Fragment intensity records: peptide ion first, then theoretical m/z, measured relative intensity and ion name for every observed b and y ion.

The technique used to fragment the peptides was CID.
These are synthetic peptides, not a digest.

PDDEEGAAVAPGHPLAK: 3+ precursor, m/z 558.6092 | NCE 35
166.121 <1> "y(3)^2+", 213.087 <1> "b(2)", 214.647 <1> "y(4)^2+", 218.150 <1> "y(2)", 283.176 <2> "y(5)^2+", 328.114 <2> "b(3)", 331.234 <1> "y(3)", 360.214 <41> "y(7)^2+", 395.732 <25> "y(8)^2+", 428.287 <11> "y(4)"
445.266 <5> "y(9)^2+", 457.157 <4> "b(4)", 480.785 <4> "y(10)^2+", 516.303 <1> "y(11)^2+", 544.814 <4> "y(12)^2+", 565.346 <2> "y(5)", 586.199 <2> "b(5)", 609.336 <4> "y(13)^2+", 622.367 <7> "y(6)", 623.770 <5> "b(13)^2+"
643.221 <2> "b(6)", 672.297 <1> "b(14)^2+", 673.857 <2> "y(14)^2+", 714.258 <9> "b(7)", 719.420 <100> "y(7)", 728.839 <2> "b(15)^2+", 731.370 <8> "y(15)^2+", 764.357 <3> "b(16)^2+", 785.295 <52> "b(8)", 788.884 <6> "y(16)^2+"
790.457 <26> "y(8)", 884.363 <28> "b(9)", 889.525 <4> "y(9)", 955.400 <11> "b(10)", 960.562 <1> "y(10)", 1031.600 <1> "y(11)", 1052.453 <1> "b(11)", 1088.621 <1> "y(12)", 1109.475 <1> "b(12)", 1246.533 <1> "b(13)"

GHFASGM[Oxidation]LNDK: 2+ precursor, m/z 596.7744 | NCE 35
195.088 <42> "b(2)", 262.140 <3> "y(2)", 279.127 <1> "b(6)^2+", 318.655 <1> "y(5)^2+", 342.156 <52> "b(3)", 376.183 <5> "y(3)", 390.681 <1> "y(7)^2+", 409.187 <1> "b(8)^2+", 413.193 <18> "b(4)", 426.200 <1> "y(8)^2+"
466.208 <1> "b(9)^2+", 489.267 <6> "y(4)", 500.225 <13> "b(5)", 523.722 <1> "b(10)^2+", 557.247 <3> "b(6)", 568.264 <7> "y(10)^2+", 636.302 <2> "y(5)", 693.324 <21> "y(6)", 704.282 <4> "b(7)", 780.356 <42> "y(7)"
817.366 <7> "b(8)", 851.393 <69> "y(8)", 931.409 <5> "b(9)", 998.461 <100> "y(9)", 1046.436 <9> "b(10)"

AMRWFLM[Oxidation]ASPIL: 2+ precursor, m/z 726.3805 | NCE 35
203.085 <1> "b(2)", 245.186 <2> "y(2)", 342.239 <38> "y(3)", 359.186 <3> "b(3)", 403.213 <1> "b(6)^2+", 429.271 <10> "y(4)", 476.730 <1> "b(7)^2+", 500.308 <5> "y(5)", 512.249 <4> "b(8)^2+", 545.265 <3> "b(4)"
555.765 <17> "b(9)^2+", 604.291 <24> "b(10)^2+", 625.342 <13> "y(10)^2+", 647.343 <38> "y(6)", 660.833 <77> "b(11)^2+", 690.862 <6> "y(11)^2+", 692.334 <7> "b(5)", 760.427 <4> "y(7)", 805.418 <12> "b(6)", 907.496 <2> "y(8)"
952.453 <12> "b(7)", 1023.490 <24> "b(8)", 1093.575 <7> "y(9)", 1110.522 <100> "b(9)", 1207.575 <3> "b(10)", 1249.676 <1> "y(10)", 1320.659 <1> "b(11)", 1380.717 <1> "y(11)"

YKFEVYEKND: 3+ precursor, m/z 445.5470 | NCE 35
134.045 <1> "y(1)", 220.121 <1> "b(3)^2+", 248.088 <1> "y(2)", 253.116 <1> "y(4)^2+", 284.642 <2> "b(4)^2+", 292.166 <4> "b(2)", 334.648 <100> "y(5)^2+", 376.183 <12> "y(3)", 384.182 <5> "y(6)^2+", 415.708 <21> "b(6)^2+"
439.234 <1> "b(3)", 480.229 <6> "b(7)^2+", 505.225 <39> "y(4)", 522.238 <4> "y(8)^2+", 544.277 <1> "b(8)^2+", 568.277 <13> "b(4)", 586.285 <4> "y(9)^2+", 601.298 <6> "b(9)^2+", 667.345 <28> "b(5)", 668.289 <52> "y(5)"
767.357 <1> "y(6)", 830.408 <1> "b(6)", 896.400 <1> "y(7)", 959.451 <1> "b(7)", 1043.468 <1> "y(8)", 1087.546 <1> "b(8)"

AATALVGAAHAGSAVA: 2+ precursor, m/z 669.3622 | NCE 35
189.123 <1> "y(2)", 244.129 <1> "b(3)", 260.160 <3> "y(3)", 315.166 <1> "b(4)", 342.177 <1> "y(8)^2+", 347.193 <1> "y(4)", 404.214 <1> "y(5)", 406.206 <1> "y(10)^2+", 428.250 <2> "b(5)", 432.240 <1> "b(10)^2+"
475.251 <2> "y(6)", 496.270 <1> "b(12)^2+", 512.283 <1> "y(12)^2+", 527.319 <6> "b(6)", 539.786 <23> "b(13)^2+", 575.304 <23> "b(14)^2+", 584.340 <5> "b(7)", 598.325 <6> "y(14)^2+", 612.310 <6> "y(7)", 624.838 <100> "b(15)^2+"
633.844 <9> "y(15)^2+", 655.377 <4> "b(8)", 683.347 <3> "y(8)", 726.414 <4> "b(9)", 754.384 <4> "y(9)", 811.406 <9> "y(10)", 863.473 <4> "b(10)", 910.474 <5> "y(11)", 934.510 <2> "b(11)", 991.532 <1> "b(12)"
1023.558 <2> "y(12)", 1078.564 <43> "b(13)", 1094.595 <1> "y(13)", 1149.601 <2> "b(14)", 1195.643 <1> "y(14)", 1248.670 <1> "b(15)", 1266.680 <1> "y(15)"

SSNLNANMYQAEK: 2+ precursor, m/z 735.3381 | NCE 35
276.155 <7> "y(2)", 289.114 <12> "b(3)", 347.193 <21> "y(3)", 385.181 <3> "y(6)^2+", 402.198 <23> "b(4)", 475.251 <27> "y(4)", 516.241 <18> "b(5)", 534.743 <1> "y(9)^2+", 587.278 <20> "b(6)", 591.285 <3> "y(10)^2+"
638.314 <49> "y(5)", 648.306 <40> "y(11)^2+", 691.822 <2> "y(12)^2+", 701.321 <8> "b(7)", 769.355 <30> "y(6)", 832.362 <9> "b(8)", 883.398 <88> "y(7)", 954.435 <62> "y(8)", 995.425 <10> "b(9)", 1068.478 <100> "y(9)"
1123.484 <12> "b(10)", 1181.562 <16> "y(10)", 1194.521 <7> "b(11)", 1295.605 <1> "y(11)", 1323.563 <24> "b(12)"

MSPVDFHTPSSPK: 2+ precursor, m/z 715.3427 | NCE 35
219.080 <1> "b(2)", 244.166 <5> "y(2)", 308.669 <1> "y(6)^2+", 316.133 <1> "b(3)", 331.198 <1> "y(3)", 377.198 <1> "y(7)^2+", 415.201 <2> "b(4)", 418.230 <1> "y(4)", 450.732 <1> "y(8)^2+", 458.205 <2> "b(8)^2+"
508.246 <4> "y(9)^2+", 515.282 <17> "y(5)", 530.228 <5> "b(5)", 550.247 <3> "b(10)^2+", 557.780 <2> "y(10)^2+", 593.763 <4> "b(11)^2+", 606.306 <100> "y(11)^2+", 616.330 <14> "y(6)", 642.290 <6> "b(12)^2+", 649.822 <9> "y(12)^2+"
677.296 <5> "b(6)", 753.389 <10> "y(7)", 814.355 <6> "b(7)", 900.457 <11> "y(8)", 915.403 <11> "b(8)", 1012.456 <1> "b(9)", 1015.484 <11> "y(9)", 1099.488 <2> "b(10)", 1114.553 <2> "y(10)", 1186.520 <7> "b(11)"
1211.605 <5> "y(11)", 1283.573 <2> "b(12)", 1298.638 <1> "y(12)"

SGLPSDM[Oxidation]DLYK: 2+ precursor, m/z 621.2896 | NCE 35
258.145 <3> "b(3)", 310.176 <1> "y(2)", 355.198 <1> "b(4)", 400.678 <1> "y(6)^2+", 423.260 <1> "y(3)", 442.230 <1> "b(5)", 492.721 <100> "y(8)^2+", 538.287 <1> "y(4)", 549.263 <5> "y(9)^2+", 557.257 <1> "b(6)"
577.774 <1> "y(10)^2+", 685.323 <1> "y(5)", 704.292 <1> "b(7)", 800.349 <1> "y(6)", 819.319 <1> "b(8)", 887.382 <2> "y(7)", 932.403 <1> "b(9)", 984.434 <26> "y(8)", 1095.466 <1> "b(10)", 1097.518 <1> "y(9)"

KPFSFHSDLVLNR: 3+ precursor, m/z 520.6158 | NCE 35
175.119 <1> "y(1)", 187.115 <1> "b(3)^2+", 226.155 <2> "b(2)", 251.161 <1> "y(4)^2+", 289.162 <2> "y(2)", 304.166 <1> "b(5)^2+", 307.703 <1> "y(5)^2+", 372.695 <11> "b(6)^2+", 373.223 <11> "b(3)", 402.246 <18> "y(3)"
408.732 <1> "y(7)^2+", 416.211 <8> "b(7)^2+", 460.255 <1> "b(4)", 473.725 <19> "b(8)^2+", 477.262 <2> "y(8)^2+", 501.314 <17> "y(4)", 530.267 <8> "b(9)^2+", 550.796 <1> "y(9)^2+", 579.801 <12> "b(10)^2+", 594.312 <5> "y(10)^2+"
607.324 <5> "b(5)", 614.398 <14> "y(5)", 636.343 <1> "b(11)^2+", 667.846 <27> "y(11)^2+", 693.364 <1> "b(12)^2+", 716.373 <100> "y(12)^2+", 729.425 <10> "y(6)", 744.383 <3> "b(6)", 816.457 <14> "y(7)", 831.415 <1> "b(7)"
946.442 <1> "b(8)", 953.516 <1> "y(8)", 1059.526 <1> "b(9)", 1100.585 <1> "y(9)", 1158.594 <1> "b(10)", 1187.617 <1> "y(10)", 1334.685 <1> "y(11)"

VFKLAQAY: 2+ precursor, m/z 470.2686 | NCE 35
182.081 <31> "y(1)", 247.144 <31> "b(2)", 253.118 <23> "y(2)", 344.213 <1> "b(6)^2+", 375.239 <11> "b(3)", 379.732 <14> "b(7)^2+", 381.177 <21> "y(3)", 420.734 <2> "y(7)^2+", 452.214 <8> "y(4)", 488.323 <6> "b(4)"
559.360 <26> "b(5)", 565.298 <27> "y(5)", 687.419 <32> "b(6)", 693.393 <100> "y(6)", 758.456 <47> "b(7)", 840.461 <13> "y(7)"

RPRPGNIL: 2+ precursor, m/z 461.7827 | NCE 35
132.102 <2> "y(1)", 245.186 <9> "y(2)", 254.161 <54> "b(2)", 282.672 <3> "b(5)^2+", 335.206 <1> "y(6)^2+", 339.693 <58> "b(6)^2+", 359.229 <1> "y(3)", 383.732 <10> "y(7)^2+", 396.235 <100> "b(7)^2+", 410.262 <22> "b(3)"
416.250 <3> "y(4)", 507.315 <1> "b(4)", 513.303 <30> "y(5)", 564.336 <2> "b(5)", 669.404 <48> "y(6)", 678.379 <3> "b(6)", 766.457 <81> "y(7)"

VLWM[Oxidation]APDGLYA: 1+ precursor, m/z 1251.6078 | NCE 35
546.274 <14> "b(4)", 617.312 <32> "b(5)", 635.304 <43> "y(6)", 706.341 <23> "y(7)", 714.364 <3> "b(6)", 829.391 <17> "b(7)", 853.376 <10> "y(8)", 886.413 <10> "b(8)", 999.497 <100> "b(9)", 1039.455 <35> "y(9)"
1152.539 <2> "y(10)", 1162.560 <97> "b(10)"

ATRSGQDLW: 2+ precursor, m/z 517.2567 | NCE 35
173.092 <1> "b(2)", 205.097 <36> "y(1)", 237.127 <1> "b(5)^2+", 301.156 <1> "b(6)^2+", 318.181 <6> "y(2)", 329.193 <8> "b(3)", 358.670 <1> "b(7)^2+", 415.212 <12> "b(8)^2+", 416.225 <1> "b(4)", 431.214 <1> "y(7)^2+"
433.208 <2> "y(3)", 473.247 <1> "b(5)", 481.738 <1> "y(8)^2+", 561.267 <1> "y(4)", 601.305 <7> "b(6)", 618.288 <1> "y(5)", 705.320 <6> "y(6)", 716.332 <9> "b(7)", 829.416 <100> "b(8)", 861.421 <2> "y(7)"
962.469 <1> "y(8)"